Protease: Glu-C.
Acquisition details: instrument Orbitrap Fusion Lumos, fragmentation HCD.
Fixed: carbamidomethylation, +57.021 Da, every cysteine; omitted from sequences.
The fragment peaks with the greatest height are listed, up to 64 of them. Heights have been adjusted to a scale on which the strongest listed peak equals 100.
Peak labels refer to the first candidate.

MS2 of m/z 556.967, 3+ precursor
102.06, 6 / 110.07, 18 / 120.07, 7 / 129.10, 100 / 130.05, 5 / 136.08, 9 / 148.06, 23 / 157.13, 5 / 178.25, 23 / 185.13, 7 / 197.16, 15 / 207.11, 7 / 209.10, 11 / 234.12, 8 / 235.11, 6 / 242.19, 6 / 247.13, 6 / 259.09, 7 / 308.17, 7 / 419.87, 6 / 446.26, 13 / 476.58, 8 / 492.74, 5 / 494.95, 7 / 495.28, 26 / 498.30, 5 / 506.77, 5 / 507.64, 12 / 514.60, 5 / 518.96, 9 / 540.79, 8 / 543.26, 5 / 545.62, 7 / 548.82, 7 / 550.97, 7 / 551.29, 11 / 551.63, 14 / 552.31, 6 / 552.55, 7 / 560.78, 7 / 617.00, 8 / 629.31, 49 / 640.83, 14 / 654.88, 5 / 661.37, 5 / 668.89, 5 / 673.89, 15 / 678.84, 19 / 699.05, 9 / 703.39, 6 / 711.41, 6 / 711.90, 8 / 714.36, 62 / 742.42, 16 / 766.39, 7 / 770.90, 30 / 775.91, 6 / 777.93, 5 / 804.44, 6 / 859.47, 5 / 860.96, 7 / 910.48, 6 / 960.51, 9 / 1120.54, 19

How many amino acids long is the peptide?
15 residues long.

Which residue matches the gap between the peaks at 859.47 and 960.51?
The step is 101.04; threonine (T) has residue mass 101.05 and matches it.

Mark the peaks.
148.06 → y1 +E
859.47 → y8
960.51 → y9 +T
1120.54 → y10 +C
560.78 → y10^2
629.31 → y11^2 +H
678.84 → y12^2 +V
714.36 → y13^2 +A
476.58 → y13^3
770.90 → y14^2 +I
242.19 → b2 +KI
130.05 → y1-18
259.09 → y2-18
551.29 → parent-17^3
308.17 → AVH internal
102.06 → imm(E)
110.07 → imm(H)
551.63 → parent-17^3 isotope

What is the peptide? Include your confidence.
{"KIAVHCTVRGAKAEE": "high"}